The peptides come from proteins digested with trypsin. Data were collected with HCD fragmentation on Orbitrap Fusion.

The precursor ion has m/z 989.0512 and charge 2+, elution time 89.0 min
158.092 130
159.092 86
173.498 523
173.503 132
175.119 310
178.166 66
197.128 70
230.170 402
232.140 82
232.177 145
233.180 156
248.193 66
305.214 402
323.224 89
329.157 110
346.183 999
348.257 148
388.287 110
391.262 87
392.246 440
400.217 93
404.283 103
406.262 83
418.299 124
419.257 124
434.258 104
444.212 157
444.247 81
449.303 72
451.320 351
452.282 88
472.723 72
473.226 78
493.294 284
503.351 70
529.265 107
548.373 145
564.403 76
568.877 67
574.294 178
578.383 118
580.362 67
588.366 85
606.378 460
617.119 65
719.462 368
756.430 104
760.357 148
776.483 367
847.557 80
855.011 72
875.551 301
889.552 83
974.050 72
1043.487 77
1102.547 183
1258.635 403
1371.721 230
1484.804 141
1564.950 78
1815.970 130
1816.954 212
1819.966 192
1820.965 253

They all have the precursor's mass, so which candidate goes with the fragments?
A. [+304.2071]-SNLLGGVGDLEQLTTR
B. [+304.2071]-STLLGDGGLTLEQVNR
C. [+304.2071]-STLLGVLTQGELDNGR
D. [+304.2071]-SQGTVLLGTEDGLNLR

C, [+304.2071]-STLLGVLTQGELDNGR. Matching the b and y ions to the spectrum gives 2 for A, 9 for B, 15 for C and 2 for D.

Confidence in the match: 0.99
Annotation: 175.119 -> y(1)+ +R, 232.140 -> y(2)+ +G, 346.183 -> y(3)+ +N, 574.294 -> y(5)+ +LD, 760.357 -> y(7)+ +GE, 1102.547 -> y(10)+ +LTQ, 1258.635 -> y(12)+ +GV, 1371.721 -> y(13)+ +L, 1484.804 -> y(14)+ +L, 392.246 -> b(1)+ +[+304.2071]-S, 493.294 -> b(2)+ +T, 606.378 -> b(3)+ +L, 719.462 -> b(4)+ +L, 776.483 -> b(5)+ +G, 875.551 -> b(6)+ +V, 158.092 -> y(1)-NH3+, 329.157 -> y(3)-NH3+, 588.366 -> b(3)-H2O+, 578.383 -> a(3)+, 847.557 -> a(6)+, 400.217 -> int(LTQG), 305.214 -> intact tag